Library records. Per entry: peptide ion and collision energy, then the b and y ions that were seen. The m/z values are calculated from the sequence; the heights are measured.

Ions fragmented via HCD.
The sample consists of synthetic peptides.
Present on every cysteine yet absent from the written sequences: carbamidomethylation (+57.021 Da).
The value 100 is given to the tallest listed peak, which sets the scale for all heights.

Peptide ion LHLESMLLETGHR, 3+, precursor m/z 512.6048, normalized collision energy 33
[
| 156.59 | 2 | <y2++>
| 175.12 | 21 | <y1>
| 185.10 | 2 | <y3++>
| 235.63 | 10 | <y4++>
| 251.15 | 42 | <b2>
| 300.15 | 7 | <y5++>
| 312.18 | 5 | <y2>
| 356.18 | 1 | <b6++>
| 356.69 | 10 | <y6++>
| 364.23 | 13 | <b3>
| 369.20 | 30 | <y3>
| 412.72 | 3 | <b7++>
| 413.23 | 4 | <y7++>
| 470.25 | 80 | <y4>
| 478.75 | 1 | <y8++>
| 493.28 | 8 | <b4>
| 522.27 | 3 | <y9++>
| 533.78 | 1 | <b9++>
| 580.31 | 17 | <b5>
| 586.79 | 2 | <y10++>
| 599.29 | 100 | <y5>
| 643.33 | 4 | <y11++>
| 681.35 | 1 | <b12++>
| 711.35 | 56 | <b6>
| 711.86 | 2 | <y12++>
| 712.37 | 70 | <y6>
| 824.43 | 39 | <b7>
| 825.46 | 26 | <y7>
| 937.52 | 5 | <b8>
| 956.50 | 2 | <y8>
| 1043.53 | 5 | <y9>
| 1066.56 | 1 | <b9>
| 1172.57 | 1 | <y10>
]

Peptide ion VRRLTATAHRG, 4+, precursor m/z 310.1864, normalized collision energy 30
[
| 185.10 | 51 | <y3++>
| 206.64 | 7 | <b3++>
| 220.62 | 8 | <y4++>
| 232.14 | 39 | <y2>
| 263.18 | 7 | <b4++>
| 271.15 | 6 | <y5++>
| 313.71 | 38 | <b5++>
| 349.23 | 34 | <b6++>
| 369.20 | 100 | <y3>
| 399.75 | 29 | <b7++>
| 435.27 | 10 | <b8++>
| 440.24 | 52 | <y4>
| 541.28 | 13 | <y5>
| 612.32 | 5 | <y6>
]

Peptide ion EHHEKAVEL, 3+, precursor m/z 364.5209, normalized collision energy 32
[
| 132.10 | 100 | <y1>
| 202.59 | 2 | <b3++>
| 267.11 | 75 | <b2>
| 331.16 | 3 | <b5++>
| 366.67 | 6 | <b6++>
| 404.17 | 29 | <b3>
| 416.21 | 3 | <b7++>
| 533.21 | 22 | <b4>
| 661.31 | 6 | <b5>
| 732.34 | 9 | <b6>
]

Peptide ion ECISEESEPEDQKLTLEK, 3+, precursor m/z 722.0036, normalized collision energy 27
[
| 147.11 | 17 | <y1>
| 276.16 | 15 | <y2>
| 290.08 | 47 | <b2>
| 389.24 | 12 | <y3>
| 403.16 | 9 | <b3>
| 487.78 | 2 | <y8++>
| 490.20 | 4 | <b4>
| 490.29 | 6 | <y4>
| 600.83 | 51 | <y10++>
| 603.37 | 4 | <y5>
| 619.24 | 6 | <b5>
| 708.86 | 27 | <y12++>
| 731.47 | 2 | <y6>
| 773.39 | 35 | <y13++>
| 835.31 | 3 | <b7>
| 837.91 | 27 | <y14++>
| 859.52 | 3 | <y7>
| 881.42 | 100 | <y15++>
| 937.97 | 33 | <y16++>
| 974.55 | 3 | <y8>
| 1009.45 | 2 | <b17++>
| 1103.59 | 2 | <y9>
| 1200.65 | 22 | <y10>
| 1329.69 | 2 | <y11>
| 1416.72 | 2 | <y12>
]

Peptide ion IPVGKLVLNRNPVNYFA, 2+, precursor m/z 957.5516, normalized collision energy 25
[
| 211.14 | 7 | <b2>
| 237.12 | 2 | <y2>
| 310.21 | 5 | <b3>
| 367.23 | 2 | <b4>
| 400.19 | 2 | <y3>
| 495.33 | 15 | <b5>
| 514.23 | 5 | <y4>
| 602.88 | 5 | <b11++>
| 608.41 | 14 | <b6>
| 651.41 | 4 | <b12++>
| 700.94 | 28 | <b13++>
| 707.48 | 17 | <b7>
| 710.35 | 19 | <y6>
| 757.96 | 51 | <b14++>
| 774.44 | 5 | <y13++>
| 802.95 | 11 | <y14++>
| 820.57 | 10 | <b8>
| 824.39 | 5 | <y7>
| 839.49 | 86 | <b15++>
| 852.48 | 4 | <y15++>
| 901.01 | 31 | <y16++>
| 913.03 | 100 | <b16++>
| 934.61 | 4 | <b9>
| 980.49 | 6 | <y8>
| 1090.71 | 7 | <b10>
| 1094.54 | 14 | <y9>
| 1204.75 | 18 | <b11>
| 1207.62 | 16 | <y10>
| 1306.69 | 13 | <y11>
| 1400.87 | 8 | <b13>
| 1419.77 | 11 | <y12>
| 1514.92 | 2 | <b14>
| 1547.87 | 1 | <y13>
| 1604.89 | 3 | <y14>
| 1703.96 | 3 | <y15>
]